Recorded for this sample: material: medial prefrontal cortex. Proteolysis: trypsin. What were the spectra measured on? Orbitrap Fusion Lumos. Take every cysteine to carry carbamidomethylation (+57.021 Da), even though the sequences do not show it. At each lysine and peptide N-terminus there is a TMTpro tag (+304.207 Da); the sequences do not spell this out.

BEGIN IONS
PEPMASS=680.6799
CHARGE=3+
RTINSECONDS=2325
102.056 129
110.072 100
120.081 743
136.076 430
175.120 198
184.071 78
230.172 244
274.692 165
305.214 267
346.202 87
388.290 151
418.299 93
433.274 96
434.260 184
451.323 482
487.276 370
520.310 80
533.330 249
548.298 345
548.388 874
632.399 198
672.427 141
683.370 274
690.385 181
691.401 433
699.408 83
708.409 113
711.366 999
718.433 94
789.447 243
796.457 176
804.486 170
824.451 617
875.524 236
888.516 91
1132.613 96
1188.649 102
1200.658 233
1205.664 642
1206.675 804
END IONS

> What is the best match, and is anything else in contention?
ENYLFNCSCPK 0.99

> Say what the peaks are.
102.056 (imm E) | 120.081 (imm F) | 136.076 (imm Y) | 274.692 (y2^2) | 305.214 (tag ion) | 434.260 (b1) | 451.323 (y1) | 520.310 (a2) | 548.298 (b2) | 683.370 (a3) | 708.409 (y3) | 711.366 (b3) | 796.457 (a4) | 824.451 (b4)

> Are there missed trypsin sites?
Missed sites: 0.

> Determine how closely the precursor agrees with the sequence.
The calculated m/z equals 680.6773; accordingly, the error equals +3.8 ppm.